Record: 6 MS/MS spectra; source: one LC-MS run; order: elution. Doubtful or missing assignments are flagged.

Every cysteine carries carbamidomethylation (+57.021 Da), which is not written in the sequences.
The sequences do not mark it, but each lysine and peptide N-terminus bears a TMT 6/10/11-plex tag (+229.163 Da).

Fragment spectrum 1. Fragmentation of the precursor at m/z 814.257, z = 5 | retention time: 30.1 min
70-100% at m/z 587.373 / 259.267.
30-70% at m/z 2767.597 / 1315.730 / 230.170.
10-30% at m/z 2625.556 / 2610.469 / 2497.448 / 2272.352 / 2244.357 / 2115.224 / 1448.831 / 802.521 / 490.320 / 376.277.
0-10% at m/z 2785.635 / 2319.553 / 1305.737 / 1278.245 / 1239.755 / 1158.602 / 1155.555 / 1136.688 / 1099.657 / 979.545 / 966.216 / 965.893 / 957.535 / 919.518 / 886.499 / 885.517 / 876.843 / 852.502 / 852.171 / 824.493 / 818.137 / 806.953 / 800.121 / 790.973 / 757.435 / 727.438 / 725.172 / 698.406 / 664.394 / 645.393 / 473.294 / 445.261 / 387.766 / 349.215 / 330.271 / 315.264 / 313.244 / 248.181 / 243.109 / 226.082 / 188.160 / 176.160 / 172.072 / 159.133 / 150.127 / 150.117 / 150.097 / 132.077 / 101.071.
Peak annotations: 376.277 y1 +K, 490.320 y2 +N, 587.373 y3 +P, 886.499 y6 +GNQ, 957.535 y7 +A, 445.261 b2 +SQ, 802.521 b3 +K, 1099.657 b6 +PAE, 1315.730 b8 +TN(deam), 2272.352 b12, 1136.688 b12(2+), 2497.448 b14 +PQ, 852.171 b15(3+) +G, 2767.597 b17 +VN, 965.893 b18(3+) +Q, 473.294 y2-NH3, 698.406 y4-NH3, 2244.357 a12, 172.072 internal GN, 243.109 internal NQ, 101.071 immonium Q, 230.170 tag ion, 852.502 b15(3+) M+1
Leading candidate: SQKPAETN(deam)KNKQPQGVNQQSAGNQPNK, 70%; else SQKPAETNKN(deam)KQPQGVNQQSAGNQPNK, 20%; else SQKPAETNKNKQ(deam)PQGVNQQSAGNQPNK, 5%

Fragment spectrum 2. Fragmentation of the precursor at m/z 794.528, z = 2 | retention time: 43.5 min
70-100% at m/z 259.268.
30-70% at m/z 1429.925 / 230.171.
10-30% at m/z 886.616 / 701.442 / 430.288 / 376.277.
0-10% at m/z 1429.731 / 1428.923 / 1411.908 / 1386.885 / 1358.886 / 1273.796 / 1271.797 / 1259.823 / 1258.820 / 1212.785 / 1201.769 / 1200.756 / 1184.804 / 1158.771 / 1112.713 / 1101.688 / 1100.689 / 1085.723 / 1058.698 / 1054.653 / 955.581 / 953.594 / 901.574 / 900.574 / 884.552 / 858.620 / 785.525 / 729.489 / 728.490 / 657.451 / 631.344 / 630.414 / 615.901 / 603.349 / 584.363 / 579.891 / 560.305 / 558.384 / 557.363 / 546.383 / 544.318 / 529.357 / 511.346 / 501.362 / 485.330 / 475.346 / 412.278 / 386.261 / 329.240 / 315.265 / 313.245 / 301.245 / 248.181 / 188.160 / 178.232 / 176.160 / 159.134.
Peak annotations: 376.277 y1 +K, 475.346 y2 +V, 701.442 y4 +PE, 1058.698 y5 +K, 1258.820 y7 +TV, 329.240 b1 +V, 430.288 b2 +T, 529.357 b3 +V, 886.616 b4 +K, 1112.713 b6 +PE, 412.278 b2-H2O, 511.346 b3-H2O, 301.245 a1, 501.362 a3, 858.620 a4, 558.384 internal TVK, 584.363 internal KPE, 230.171 tag ion, 1259.823 y7 M+1
Leading candidate: VTVKPEVK picked at isotope +1, 99%

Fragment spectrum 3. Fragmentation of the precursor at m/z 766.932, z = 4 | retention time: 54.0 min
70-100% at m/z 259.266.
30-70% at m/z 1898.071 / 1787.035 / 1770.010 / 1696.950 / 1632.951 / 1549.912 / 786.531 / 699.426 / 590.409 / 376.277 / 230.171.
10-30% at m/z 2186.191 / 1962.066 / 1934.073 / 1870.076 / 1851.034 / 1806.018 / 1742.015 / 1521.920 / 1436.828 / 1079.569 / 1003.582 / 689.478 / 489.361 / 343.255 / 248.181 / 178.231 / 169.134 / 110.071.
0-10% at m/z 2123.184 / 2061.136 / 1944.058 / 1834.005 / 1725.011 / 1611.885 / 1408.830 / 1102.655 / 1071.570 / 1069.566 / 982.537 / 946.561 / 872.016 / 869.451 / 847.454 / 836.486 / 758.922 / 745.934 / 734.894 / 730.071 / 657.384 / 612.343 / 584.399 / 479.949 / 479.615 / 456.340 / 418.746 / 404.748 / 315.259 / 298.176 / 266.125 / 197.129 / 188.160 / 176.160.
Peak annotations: 376.277 y1 +K, 489.361 y2 +I, 590.409 y3 +T, 689.478 y4 +V, 786.531 y5 +P, 946.561 y6 +C, 1003.582 y7 +G, 1102.655 y8 +V, 343.255 b1 +I, 456.340 b2 +I, 584.399 b3 +Q, 699.426 b4 +D, 836.486 b5 +H, 418.746 b5(2+), 1079.569 b7 +QD, 1436.828 b8 +K, 479.615 b8(3+), 1549.912 b9 +L, 1696.950 b10 +M(ox), 1834.005 b11 +H, 1962.066 b12 +Q, 2061.136 b13 +V, 1632.951 b10-CH4SO, 1770.010 b11-CH4SO, 1898.071 b12-CH4SO, 1944.058 b12-H2O, 315.259 a1, 1408.830 a8, 1521.920 a9, 1806.018 a11, 1934.073 a12, 169.134 internal PV-CO, 197.129 internal PV, 266.125 internal HQ, 298.176 internal PVT, 110.071 immonium H, 230.171 tag ion, 479.949 b8(3+) M+1
Leading candidate: IIQDHQDKLM(ox)HQVGCPVTIK picked at isotope +1, 99%

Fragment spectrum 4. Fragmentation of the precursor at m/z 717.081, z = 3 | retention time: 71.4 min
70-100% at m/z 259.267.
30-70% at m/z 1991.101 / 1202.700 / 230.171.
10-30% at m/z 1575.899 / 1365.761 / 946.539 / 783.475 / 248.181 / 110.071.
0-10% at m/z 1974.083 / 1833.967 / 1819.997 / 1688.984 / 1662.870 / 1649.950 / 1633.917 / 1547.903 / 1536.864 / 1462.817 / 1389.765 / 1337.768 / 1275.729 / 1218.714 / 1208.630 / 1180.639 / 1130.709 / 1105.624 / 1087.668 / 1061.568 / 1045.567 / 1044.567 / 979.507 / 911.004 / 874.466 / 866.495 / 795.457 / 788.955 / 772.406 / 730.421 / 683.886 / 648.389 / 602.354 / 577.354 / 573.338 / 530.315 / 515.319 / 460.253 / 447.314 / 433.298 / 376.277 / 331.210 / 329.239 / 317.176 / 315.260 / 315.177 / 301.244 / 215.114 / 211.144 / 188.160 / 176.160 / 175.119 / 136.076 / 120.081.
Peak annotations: 175.119 y1 +R, 331.210 y3 +VG, 460.253 y4 +E, 573.338 y5 +I, 783.475 y7 +PL, 946.539 y8 +Y, 1061.568 y9 +D, 1633.917 y12 +SQK, 1819.997 y13 +W, 329.239 b1 +V, 515.319 b2 +W, 602.354 b3 +S, 1087.668 b5 +QK, 1202.700 b6 +D, 1365.761 b7 +Y, 1462.817 b8 +P, 1575.899 b9 +L, 1688.984 b10 +I, 215.114 y2-NH3, 301.244 a1, 1337.768 a7, 1547.903 a9, 136.076 immonium Y, 230.171 tag ion
Leading candidate: VWSQKDYPLIEVGR picked at isotope +1, 99%

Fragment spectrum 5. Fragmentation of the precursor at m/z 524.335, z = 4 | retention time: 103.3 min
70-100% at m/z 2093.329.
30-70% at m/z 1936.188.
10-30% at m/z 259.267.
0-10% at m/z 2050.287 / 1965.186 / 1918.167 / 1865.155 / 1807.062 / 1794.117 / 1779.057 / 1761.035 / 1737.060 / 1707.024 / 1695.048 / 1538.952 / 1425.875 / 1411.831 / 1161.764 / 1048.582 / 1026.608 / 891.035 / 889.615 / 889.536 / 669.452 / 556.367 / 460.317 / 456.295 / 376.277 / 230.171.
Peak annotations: 376.277 y1 +K, 1425.875 y8, 1538.952 y9 +L, 1695.048 y11 +GV, 1794.117 y12 +V, 556.367 b4, 669.452 b5 +L, 1048.582 b8 +IED(na), 230.171 tag ion
Leading candidate: AVGVLIEDVLTKK with a sodium ion in place of a proton (+21.982 Da); the site is not settled, 40%; else another sequence or form, 60%

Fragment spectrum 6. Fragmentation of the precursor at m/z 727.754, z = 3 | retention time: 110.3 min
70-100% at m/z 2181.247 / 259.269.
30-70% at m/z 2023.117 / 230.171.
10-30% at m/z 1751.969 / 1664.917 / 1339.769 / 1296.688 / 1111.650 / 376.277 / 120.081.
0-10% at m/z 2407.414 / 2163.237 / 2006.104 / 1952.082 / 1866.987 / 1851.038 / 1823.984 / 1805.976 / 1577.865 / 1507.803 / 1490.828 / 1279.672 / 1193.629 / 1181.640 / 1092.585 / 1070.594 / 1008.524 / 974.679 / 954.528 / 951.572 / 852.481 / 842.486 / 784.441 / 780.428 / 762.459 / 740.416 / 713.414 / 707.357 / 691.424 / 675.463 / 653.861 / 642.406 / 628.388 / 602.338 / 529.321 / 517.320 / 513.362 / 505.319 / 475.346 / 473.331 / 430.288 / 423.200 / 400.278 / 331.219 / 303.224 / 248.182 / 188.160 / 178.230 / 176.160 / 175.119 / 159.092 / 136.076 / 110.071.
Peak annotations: 376.277 y1 +K, 505.319 y2 +E, 691.424 y4 +SV, 762.459 y5 +A, 1339.769 y10, 784.441 y12(2+) +LD, 1751.969 y14 +SP, 1851.038 y15 +V, 331.219 b1 +T, 430.288 b2 +V, 517.320 b3 +S, 842.486 b6 +PLD, 1092.585 b8 +ID(na), 1193.629 b9 +T, 1490.828 b12 +IIA, 1577.865 b13 +S, 1805.976 b15 +VE, 303.224 a1, 2181.247 p, 230.171 tag ion
Leading candidate: TVSPLDIDTIIASVEK plus a sodium ion in place of a proton (+21.982 Da), site not determined, 90%

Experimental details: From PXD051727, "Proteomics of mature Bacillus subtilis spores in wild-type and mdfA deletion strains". The sample comes from Bacillus subtilis PY79. Digestion enzyme: trypsin. Acquisition instrument: Orbitrap Fusion.